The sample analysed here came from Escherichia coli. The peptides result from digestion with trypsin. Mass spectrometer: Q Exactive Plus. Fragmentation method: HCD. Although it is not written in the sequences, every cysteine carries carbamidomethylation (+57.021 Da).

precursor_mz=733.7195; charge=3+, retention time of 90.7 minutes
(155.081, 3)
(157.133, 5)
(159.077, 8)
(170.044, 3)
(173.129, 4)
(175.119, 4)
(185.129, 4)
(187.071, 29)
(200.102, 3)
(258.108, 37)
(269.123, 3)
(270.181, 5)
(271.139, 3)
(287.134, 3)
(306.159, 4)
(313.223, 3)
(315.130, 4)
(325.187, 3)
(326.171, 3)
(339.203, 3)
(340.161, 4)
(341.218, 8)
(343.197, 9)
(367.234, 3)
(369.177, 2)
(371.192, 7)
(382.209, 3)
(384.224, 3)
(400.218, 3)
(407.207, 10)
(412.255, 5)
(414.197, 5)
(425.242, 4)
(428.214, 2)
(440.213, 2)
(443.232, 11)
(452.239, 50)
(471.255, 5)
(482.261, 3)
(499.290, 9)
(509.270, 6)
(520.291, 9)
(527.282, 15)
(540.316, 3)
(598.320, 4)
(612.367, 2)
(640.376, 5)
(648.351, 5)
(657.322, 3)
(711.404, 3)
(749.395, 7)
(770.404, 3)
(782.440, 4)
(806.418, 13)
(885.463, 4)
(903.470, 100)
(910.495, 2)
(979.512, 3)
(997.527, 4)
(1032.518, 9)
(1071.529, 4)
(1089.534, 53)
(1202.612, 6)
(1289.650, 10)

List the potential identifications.
GEAIGVIAAQSIGEPGTQLTMR
Conf.: 99%

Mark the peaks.
155.081	internal PG
157.133	internal AI-CO
159.077	a2
175.119	y1
185.129	internal AI
187.071	b2
200.102	internal AQ
258.108	b3
269.123	internal AQS-H2O
270.181	internal IGV
271.139	internal AAQ
287.134	internal AQS
306.159	y2
341.218	internal AIGV
343.197	a4
371.192	b4
384.224	internal IAAQ
400.218	a5
407.207	y3
428.214	b5
443.232	y8-H2O++
452.239	y8++
499.290	a6
509.270	b6-H2O
520.291	y4
527.282	b6
598.320	internal PGTQLT
648.351	y5
711.404	b8
749.395	y6
782.440	b9
806.418	y7
885.463	y8-H2O
903.470	y8
910.495	b10
979.512	b11-H2O
997.527	b11
1032.518	y9
1071.529	y10-H2O
1089.534	y10
1202.612	y11
1289.650	y12

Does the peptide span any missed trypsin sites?
Missed sites: 0.